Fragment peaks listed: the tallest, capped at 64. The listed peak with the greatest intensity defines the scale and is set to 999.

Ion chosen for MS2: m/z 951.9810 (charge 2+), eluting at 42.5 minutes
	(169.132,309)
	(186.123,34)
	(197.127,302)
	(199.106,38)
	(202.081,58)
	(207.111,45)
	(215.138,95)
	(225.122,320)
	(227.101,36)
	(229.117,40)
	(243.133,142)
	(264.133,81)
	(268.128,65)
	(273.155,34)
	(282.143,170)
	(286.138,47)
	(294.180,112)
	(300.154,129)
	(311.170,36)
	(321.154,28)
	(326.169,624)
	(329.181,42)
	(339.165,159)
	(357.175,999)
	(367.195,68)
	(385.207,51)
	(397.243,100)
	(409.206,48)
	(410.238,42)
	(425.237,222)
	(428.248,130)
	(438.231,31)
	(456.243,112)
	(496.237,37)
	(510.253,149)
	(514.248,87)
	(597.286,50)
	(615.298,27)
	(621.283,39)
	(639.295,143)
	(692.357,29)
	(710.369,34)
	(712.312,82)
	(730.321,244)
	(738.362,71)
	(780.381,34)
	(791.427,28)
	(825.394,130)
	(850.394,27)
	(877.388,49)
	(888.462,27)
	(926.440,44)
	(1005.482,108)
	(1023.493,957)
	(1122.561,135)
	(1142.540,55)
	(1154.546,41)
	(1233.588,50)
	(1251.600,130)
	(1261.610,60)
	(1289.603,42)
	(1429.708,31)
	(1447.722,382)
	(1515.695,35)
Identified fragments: 169.132 [internal VP-28], 197.127 [internal VP], 199.106 [internal PT], 202.081 [internal SGG], 215.138 [a2], 225.122 [b2-18], 229.117 [internal VE], 243.133 [b2], 268.128 [internal PTS-18], 282.143 [b3-18], 286.138 [internal PTS], 294.180 [y2], 300.154 [b3], 311.170 [internal GGVP], 326.169 [internal PVE], 329.181 [a4], 339.165 [b4-18], 357.175 [b4], 385.207 [internal VPTS], 409.206 [y3], 425.237 [internal VPVE], 428.248 [a5], 438.231 [b5-18], 456.243 [b5], 510.253 [y4], 514.248 [internal PTSVE], 615.298 [internal PTSVET], 621.283 [y5-18], 639.295 [y5], 738.362 [y6], 825.394 [y7], 926.440 [y8], 1005.482 [y9-18], 1023.493 [y9], 1122.561 [y10], 1233.588 [y11-18], 1251.600 [y11], 1429.708 [y13-18], 1447.722 [y13]
Best hit: (ac)-LSGGVPVEVPTSVETDFK (prob. 85%); or other (prob. 15%)
Molecular formula: C85H135N19O30; Monoisotopic mass: 1901.9622 Da; Precursor error: -7.8 ppm; Intensity explained: 83%; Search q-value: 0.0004; Protein: Aminotransferase (Fjoh_1747, A5FJ40); Order not fixed by the main ion series: L1-S2, P6-V7, F17-K18

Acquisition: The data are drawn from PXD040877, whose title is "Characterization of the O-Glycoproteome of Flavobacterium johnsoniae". Sample from Flavobacterium johnsoniae UW101. Sample conditions: strain: UW101; material: soluble fraction; extract: SDS-PAGE gel bands, trypsin digest. Cleaved with trypsin. Run on Orbitrap Fusion Lumos.